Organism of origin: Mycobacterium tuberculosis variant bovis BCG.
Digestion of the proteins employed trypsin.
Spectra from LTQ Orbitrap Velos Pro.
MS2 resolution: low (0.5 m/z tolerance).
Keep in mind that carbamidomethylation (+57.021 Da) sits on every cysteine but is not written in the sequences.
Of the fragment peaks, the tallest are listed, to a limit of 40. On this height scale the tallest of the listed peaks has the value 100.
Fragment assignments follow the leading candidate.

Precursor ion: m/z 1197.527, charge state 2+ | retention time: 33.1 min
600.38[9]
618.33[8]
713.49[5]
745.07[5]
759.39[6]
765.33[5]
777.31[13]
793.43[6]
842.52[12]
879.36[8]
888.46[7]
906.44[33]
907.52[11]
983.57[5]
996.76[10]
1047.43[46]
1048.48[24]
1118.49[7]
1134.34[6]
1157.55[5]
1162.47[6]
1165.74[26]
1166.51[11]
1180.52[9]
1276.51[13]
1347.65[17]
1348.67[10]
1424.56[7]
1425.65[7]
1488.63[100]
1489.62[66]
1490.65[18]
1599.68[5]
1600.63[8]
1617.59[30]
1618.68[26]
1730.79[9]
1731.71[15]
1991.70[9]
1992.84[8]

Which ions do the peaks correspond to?
  618.33 y4
  765.33 y5 +M[Oxidation]
  879.36 y6 +N
  1047.43 y8 +PA
  1162.47 y9 +D
  1276.51 y10 +N
  1488.63 y12 +PD
  745.07 y12 2+
  1617.59 y13 +E
  1730.79 y14 +I
  1991.70 y17 +GGF
  996.76 y17 2+
  777.31 b8
  906.44 b9 +E
  1118.49 b11 +PD
  1347.65 b13 +ND
  600.38 y4-H2O
  1599.68 y13-H2O
  1600.63 y13-NH3
  759.39 b8-H2O
  888.46 b9-H2O
  907.52 b9 isotope
  1048.48 y8 isotope
  1348.67 b13 isotope
  1489.62 y12 isotope
  1618.68 y13 isotope
  1992.84 y17 isotope

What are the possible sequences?
AM[Oxidation]AIGGFIEPDNDPANM[Oxidation]WQER (confidence 99%)